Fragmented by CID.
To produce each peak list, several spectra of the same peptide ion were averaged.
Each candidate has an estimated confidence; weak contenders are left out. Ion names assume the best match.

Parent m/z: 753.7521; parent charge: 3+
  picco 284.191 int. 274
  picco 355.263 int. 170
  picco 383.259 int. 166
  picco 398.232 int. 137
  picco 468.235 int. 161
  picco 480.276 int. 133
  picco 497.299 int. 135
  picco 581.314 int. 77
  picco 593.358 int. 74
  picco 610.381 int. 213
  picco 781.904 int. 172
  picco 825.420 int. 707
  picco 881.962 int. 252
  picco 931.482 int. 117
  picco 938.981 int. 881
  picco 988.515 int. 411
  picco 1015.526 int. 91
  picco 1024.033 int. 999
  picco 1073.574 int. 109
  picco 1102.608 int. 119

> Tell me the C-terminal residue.
That is lysine (K).

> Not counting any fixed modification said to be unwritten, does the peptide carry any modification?
Nope.

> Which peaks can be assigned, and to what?
468.235 = y4+, 581.314 = y5+, 1102.608 = y10+, 781.904 = y14++, 825.420 = y15++, 881.962 = y16++, 938.981 = y17++, 988.515 = y18++, 1024.033 = y19++, 1073.574 = y20++, 284.191 = b3+, 383.259 = b4+, 497.299 = b5+, 610.381 = b6+, 1015.526 = y19-NH3++, 480.276 = b5-NH3+, 593.358 = b6-NH3+, 355.263 = a4+, 398.232 = int(AVNI)

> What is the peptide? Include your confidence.
LVAVNISTDMIHTVLAISYAK
P(correct): 99%

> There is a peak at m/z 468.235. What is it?
m/z 468.235 is labelled y4+, which refers to the last 4 residues (SYAK), charge 1+.